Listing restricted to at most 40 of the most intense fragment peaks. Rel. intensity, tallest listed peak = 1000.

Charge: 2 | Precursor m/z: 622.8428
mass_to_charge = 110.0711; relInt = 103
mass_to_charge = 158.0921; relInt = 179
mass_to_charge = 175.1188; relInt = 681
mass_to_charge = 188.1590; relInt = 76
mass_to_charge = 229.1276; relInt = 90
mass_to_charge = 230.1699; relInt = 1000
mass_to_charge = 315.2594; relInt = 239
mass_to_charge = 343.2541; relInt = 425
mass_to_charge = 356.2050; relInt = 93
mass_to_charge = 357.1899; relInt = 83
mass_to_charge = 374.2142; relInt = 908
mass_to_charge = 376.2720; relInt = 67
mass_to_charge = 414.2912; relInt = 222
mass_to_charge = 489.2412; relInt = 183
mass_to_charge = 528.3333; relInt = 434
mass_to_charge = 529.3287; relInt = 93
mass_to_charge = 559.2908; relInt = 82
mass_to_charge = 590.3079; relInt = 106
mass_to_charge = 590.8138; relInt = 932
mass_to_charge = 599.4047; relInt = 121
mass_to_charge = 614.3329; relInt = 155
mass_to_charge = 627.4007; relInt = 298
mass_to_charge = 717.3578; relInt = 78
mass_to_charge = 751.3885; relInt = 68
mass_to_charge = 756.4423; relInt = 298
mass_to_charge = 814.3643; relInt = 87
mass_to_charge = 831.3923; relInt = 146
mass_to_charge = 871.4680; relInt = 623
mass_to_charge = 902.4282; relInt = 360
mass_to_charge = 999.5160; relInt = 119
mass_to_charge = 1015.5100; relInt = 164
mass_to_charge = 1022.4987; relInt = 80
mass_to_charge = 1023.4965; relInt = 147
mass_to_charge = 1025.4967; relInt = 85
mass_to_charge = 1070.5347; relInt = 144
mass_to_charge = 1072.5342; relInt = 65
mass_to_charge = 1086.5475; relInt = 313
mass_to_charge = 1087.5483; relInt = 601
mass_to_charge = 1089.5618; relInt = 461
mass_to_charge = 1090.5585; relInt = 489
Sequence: [TMT6plex]-LANVEDQAR [0.99]
Elemental formula: C49[13C]4H90N15[15N]O18
Calculated monoisotopic mass: 1243.6724 Da
Precursor mass error: -1.0 ppm
Explained intensity: 62%
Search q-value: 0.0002
Observed mass: 1243.671 Da
Order not fixed by the main ion series: Q7-A8
Interpreted peaks: 158.0921 = y1-NH3+, 175.1188 = y1+, 229.1276 = y2-NH3+, 230.1699 = tag ion, 315.2594 = a1+, 343.2541 = b1+, 356.2050 = y3-H2O+, 357.1899 = y3-NH3+, 374.2142 = y3+, 414.2912 = b2+, 489.2412 = y4+, 528.3333 = b3+, 599.4047 = a4+, 614.3329 = parent-NH3++, 627.4007 = b4+, 717.3578 = y6+, 756.4423 = b5+, 814.3643 = y7-NH3+, 831.3923 = y7+, 871.4680 = b6+, 902.4282 = y8+

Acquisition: Species in the dataset: Homo sapiens and Mus musculus. Sample conditions: method: TMT isobaric labelling, high pH reversed-phase fractionation, nanoLC-MS/MS DDA; fraction: fraction 7. The protease here was trypsin. Fragmentation used: HCD.